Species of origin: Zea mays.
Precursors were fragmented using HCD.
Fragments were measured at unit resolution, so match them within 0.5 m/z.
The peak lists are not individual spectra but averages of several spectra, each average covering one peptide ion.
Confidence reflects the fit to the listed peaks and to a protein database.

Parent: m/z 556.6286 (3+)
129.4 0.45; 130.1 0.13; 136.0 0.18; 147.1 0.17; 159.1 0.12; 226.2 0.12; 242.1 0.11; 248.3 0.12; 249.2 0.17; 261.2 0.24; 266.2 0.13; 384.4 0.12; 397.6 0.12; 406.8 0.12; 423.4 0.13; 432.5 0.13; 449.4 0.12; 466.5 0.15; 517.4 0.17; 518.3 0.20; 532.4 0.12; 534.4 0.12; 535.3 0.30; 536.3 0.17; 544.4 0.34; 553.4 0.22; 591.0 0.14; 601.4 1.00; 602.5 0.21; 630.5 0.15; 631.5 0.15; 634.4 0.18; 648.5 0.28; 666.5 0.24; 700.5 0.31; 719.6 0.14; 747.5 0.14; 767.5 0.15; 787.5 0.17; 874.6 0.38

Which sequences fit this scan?
QHSISLQSSVGPSVNK [99%]

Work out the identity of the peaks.
147.1 (y1) | 248.3 (b2-18) | 249.2 (b2-17) | 261.2 (y2) | 266.2 (b2) | 432.5 (b8-18^2) | 534.4 (b10^2) | 535.3 (b5-18) | 544.4 (y5) | 553.4 (b5) | 601.4 (y6) | 602.5 (y6+i) | 648.5 (b6-18) | 666.5 (b6) | 700.5 (y7) | 787.5 (y8) | 874.6 (y9)

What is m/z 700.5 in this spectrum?
m/z 700.5 is assigned as y7, that is, the last 7 residues (VGPSVNK), charge 1+.

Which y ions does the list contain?
y1, y2, y5, y6, y7, y8 and y9.

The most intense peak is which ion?
Peak at m/z 601.4, assigned y6: the last 6 residues (GPSVNK), charge 1+.